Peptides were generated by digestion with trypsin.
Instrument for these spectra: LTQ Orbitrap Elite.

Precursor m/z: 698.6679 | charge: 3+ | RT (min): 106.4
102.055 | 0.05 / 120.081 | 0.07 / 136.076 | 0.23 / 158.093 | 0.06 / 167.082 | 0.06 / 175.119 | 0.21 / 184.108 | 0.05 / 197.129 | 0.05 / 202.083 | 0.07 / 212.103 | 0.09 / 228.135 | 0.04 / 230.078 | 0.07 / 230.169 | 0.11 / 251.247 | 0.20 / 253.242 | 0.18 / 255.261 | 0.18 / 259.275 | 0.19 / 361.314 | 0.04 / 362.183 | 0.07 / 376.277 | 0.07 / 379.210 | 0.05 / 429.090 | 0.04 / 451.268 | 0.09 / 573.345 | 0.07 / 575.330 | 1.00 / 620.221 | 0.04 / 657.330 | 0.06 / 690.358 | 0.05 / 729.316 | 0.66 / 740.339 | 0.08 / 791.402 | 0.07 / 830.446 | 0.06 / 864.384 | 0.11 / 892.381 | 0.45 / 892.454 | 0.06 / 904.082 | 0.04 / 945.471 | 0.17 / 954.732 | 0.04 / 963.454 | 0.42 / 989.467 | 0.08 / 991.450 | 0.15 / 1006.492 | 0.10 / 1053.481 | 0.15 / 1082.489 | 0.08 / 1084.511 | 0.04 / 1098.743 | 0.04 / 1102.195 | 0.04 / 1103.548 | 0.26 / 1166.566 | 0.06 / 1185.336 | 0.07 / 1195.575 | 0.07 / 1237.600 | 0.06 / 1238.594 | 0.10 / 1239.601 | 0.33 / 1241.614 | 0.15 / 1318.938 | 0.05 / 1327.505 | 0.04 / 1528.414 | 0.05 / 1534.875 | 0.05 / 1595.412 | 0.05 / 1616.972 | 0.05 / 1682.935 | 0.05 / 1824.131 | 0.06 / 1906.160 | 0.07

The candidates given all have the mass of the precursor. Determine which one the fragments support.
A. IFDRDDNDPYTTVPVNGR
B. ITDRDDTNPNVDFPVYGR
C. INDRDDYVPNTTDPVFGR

Candidate C. Matched b and y ions per candidate: 1 for A, 1 for B and 12 for C.

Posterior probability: 0.99
Annotated peaks: 575.330 is y5+, 729.316 is b6+, 892.381 is b7+, 963.454 is a8+, 1103.548 is y10+, 136.076 is imm. Y, 175.119 is y1+, 991.450 is b8+, 864.384 is a7+, 1006.492 is y9+, 212.103 is internal PN, 989.467 is y9-NH3+, 230.078 is internal ND, 202.083 is internal ND-CO, 120.081 is imm. F, 791.402 is y7+, 362.183 is y3-NH3+, 892.454 is y8+, 158.093 is y1-NH3+, 379.210 is y3+, 690.358 is y6+, 184.108 is internal PN-CO, 197.129 is internal VP, 228.135 is b2+